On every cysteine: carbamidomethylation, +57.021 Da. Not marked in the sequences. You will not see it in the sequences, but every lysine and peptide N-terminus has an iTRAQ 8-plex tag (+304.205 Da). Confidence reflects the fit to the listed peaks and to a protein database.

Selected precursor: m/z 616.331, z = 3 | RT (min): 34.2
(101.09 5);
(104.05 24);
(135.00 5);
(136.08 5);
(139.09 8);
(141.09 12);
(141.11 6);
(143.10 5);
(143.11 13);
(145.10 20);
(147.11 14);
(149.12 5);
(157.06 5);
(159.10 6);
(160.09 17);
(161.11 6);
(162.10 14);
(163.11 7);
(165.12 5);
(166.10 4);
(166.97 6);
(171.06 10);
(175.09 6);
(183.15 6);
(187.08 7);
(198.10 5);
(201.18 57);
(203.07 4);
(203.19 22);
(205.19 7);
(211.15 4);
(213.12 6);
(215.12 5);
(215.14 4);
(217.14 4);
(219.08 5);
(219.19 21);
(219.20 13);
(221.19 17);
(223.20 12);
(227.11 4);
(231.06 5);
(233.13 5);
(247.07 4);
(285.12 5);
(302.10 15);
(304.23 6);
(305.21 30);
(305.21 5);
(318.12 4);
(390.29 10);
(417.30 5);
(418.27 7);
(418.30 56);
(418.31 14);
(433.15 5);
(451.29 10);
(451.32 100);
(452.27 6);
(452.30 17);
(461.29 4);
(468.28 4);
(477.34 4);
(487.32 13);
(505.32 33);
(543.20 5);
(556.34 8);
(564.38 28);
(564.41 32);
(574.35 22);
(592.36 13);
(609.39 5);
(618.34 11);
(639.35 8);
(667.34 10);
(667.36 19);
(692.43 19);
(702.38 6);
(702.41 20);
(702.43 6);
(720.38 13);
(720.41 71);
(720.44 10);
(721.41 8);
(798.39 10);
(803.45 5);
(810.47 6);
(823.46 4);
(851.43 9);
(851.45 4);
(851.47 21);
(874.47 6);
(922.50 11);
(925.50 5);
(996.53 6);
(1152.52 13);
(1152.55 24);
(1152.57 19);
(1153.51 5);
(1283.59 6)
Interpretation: LSSQMADDMLK (0.99)
Modified residues: only the fixed ones
Elemental formula: C64[13C]14H135N19[15N]2O25S2
Share of listed intensity explained: 39%
Bonds covered: 10 of 10
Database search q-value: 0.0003
Taxon: Mus musculus
Observed mass: 1845.971 Da
Labelled peaks:
M immonium	104.05
internal ADD	302.10
cleaved tag	305.21
b1	418.30
y1	451.32
b2-H2O	487.32
b2	505.32
y2	564.41
b3-H2O	574.35
b3	592.36
a4	692.43
b4-H2O	702.41
b4	720.41
y4	810.47
a5	823.46
b5	851.45
b6	922.50
y5	925.50
y6	996.53
b8	1152.55
b9	1283.59

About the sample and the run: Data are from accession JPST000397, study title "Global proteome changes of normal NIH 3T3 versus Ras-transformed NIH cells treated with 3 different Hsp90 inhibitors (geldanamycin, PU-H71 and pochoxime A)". The sample is from Mus musculus. Digestion of the proteins employed trypsin. The mass spectrometer used for acquisition was TripleTOF 5600.